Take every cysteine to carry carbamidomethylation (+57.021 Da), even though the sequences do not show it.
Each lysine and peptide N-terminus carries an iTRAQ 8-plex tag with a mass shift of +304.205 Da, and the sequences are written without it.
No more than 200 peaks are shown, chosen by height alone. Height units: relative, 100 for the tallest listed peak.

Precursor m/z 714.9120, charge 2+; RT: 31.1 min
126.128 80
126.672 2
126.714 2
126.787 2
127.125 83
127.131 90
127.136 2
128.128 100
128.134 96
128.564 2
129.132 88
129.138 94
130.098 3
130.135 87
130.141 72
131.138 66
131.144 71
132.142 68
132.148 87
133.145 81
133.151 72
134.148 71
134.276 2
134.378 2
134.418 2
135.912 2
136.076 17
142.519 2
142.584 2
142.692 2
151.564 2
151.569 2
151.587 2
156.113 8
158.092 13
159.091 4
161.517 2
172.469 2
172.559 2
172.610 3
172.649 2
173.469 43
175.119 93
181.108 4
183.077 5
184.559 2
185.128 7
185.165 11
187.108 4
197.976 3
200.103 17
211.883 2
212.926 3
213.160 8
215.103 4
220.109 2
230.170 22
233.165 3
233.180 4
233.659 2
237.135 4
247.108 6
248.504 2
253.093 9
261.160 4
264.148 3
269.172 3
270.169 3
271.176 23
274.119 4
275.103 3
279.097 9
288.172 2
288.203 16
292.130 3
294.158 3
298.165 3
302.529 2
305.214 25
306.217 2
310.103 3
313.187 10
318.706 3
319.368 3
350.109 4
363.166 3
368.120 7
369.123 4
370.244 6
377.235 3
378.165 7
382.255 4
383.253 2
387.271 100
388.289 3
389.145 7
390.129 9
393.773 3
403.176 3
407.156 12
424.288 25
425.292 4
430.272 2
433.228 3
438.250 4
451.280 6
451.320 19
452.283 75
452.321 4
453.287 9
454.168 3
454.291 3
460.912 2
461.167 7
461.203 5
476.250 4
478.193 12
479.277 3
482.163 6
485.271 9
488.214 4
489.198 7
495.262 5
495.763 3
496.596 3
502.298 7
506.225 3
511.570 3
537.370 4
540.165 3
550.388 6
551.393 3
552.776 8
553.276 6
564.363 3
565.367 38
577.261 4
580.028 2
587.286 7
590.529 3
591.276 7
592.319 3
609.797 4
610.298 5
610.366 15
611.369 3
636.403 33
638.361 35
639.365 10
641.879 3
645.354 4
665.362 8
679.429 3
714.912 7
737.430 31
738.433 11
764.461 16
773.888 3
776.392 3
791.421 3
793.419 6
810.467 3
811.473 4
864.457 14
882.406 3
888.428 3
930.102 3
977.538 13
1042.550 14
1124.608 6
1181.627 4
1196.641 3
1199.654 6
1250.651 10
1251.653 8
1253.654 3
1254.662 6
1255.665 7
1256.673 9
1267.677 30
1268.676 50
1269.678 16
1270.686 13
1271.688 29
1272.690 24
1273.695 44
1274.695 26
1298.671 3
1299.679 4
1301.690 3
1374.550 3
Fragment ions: 175.119 -> y1, 288.203 -> y2, 387.271 -> y3, 502.298 -> y4, 665.362 -> y5, 793.419 -> y6, 864.457 -> y7, 977.538 -> y8, 452.283 -> b1, 565.367 -> b2, 636.403 -> b3, 764.461 -> b4, 1042.550 -> b6, 158.092 -> y1-17, 271.176 -> y2-17, 370.244 -> y3-17, 485.271 -> y4-17, 776.392 -> y6-17, 424.288 -> a1, 537.370 -> a2, 714.912 -> parent^2, 313.187 -> LAQ internal, 363.166 -> AQY internal, 378.165 -> YDV internal, 407.156 -> QYD internal, 476.250 -> LAQY internal, 478.193 -> AQYD internal, 506.225 -> QYDV internal, 136.076 -> Imm-Y, 305.214 -> tag ion, 306.217 -> tag ion M+1, 425.292 -> a1 M+1, 453.287 -> b1 M+1, 454.291 -> b1 M+2
Leading candidate: FLAQYDVLR
Probability: 99%
Mods: only the fixed ones; Formula: C60[13C]7H105N16[15N]O17; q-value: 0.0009; Protein: Ketol-acid reductoisomerase, mitochondrial (ILV5, P06168); Location: 271-279; Taxon: Saccharomyces cerevisiae; Neutral mass: 1427.809 Da; Specificity: one end was not made by the enzyme

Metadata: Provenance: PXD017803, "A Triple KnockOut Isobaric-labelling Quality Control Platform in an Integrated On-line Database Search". The sample analysed here came from Saccharomyces cerevisiae. Yeast digests labelled with TMTpro following the SL-TMT protocol; analysed on Orbitrap Fusion/Fusion Lumos by real-time search SPS-MS3 or high-resolution MS2. Enzyme used for proteolysis: trypsin. The spectra were recorded with HCD fragmentation.